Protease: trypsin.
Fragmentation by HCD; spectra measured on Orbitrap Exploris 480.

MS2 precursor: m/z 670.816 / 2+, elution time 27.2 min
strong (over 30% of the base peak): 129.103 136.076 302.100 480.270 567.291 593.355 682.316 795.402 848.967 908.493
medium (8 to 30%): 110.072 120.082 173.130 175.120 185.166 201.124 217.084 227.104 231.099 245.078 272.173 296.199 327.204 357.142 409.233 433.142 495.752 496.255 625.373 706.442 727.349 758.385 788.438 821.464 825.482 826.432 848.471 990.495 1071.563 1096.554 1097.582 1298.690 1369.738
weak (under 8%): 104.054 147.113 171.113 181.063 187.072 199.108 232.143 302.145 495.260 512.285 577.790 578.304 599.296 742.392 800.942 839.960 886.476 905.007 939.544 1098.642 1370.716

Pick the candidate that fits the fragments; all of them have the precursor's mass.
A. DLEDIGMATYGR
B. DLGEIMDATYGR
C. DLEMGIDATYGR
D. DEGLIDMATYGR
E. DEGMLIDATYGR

E, which is DEGMLIDATYGR.

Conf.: 99%
Explained peaks: 104.054 is immonium M | 136.076 is immonium Y | 175.120 is y1 | 187.072 is int. EG | 217.084 is a2 | 232.143 is y2 | 245.078 is b2 | 302.100 is b3 | 433.142 is b4 | 496.255 is y4 | 567.291 is y5 | 682.316 is y6 | 795.402 is y7 | 908.493 is y8 | 1096.554 is y10
Looks chimeric with: LSIPTKANLYSDLIAHPR, charge 3, m/z 670.38; its peaks: 201.124 is b2 | 272.173 is y2 | 409.233 is y3 | 480.270 is y4 | 593.355 is y5 | 706.442 is y6 | 821.464 is y7 | 825.482 is b8 | 1071.563 is y9 | 1298.690 is y11 | 1369.738 is y12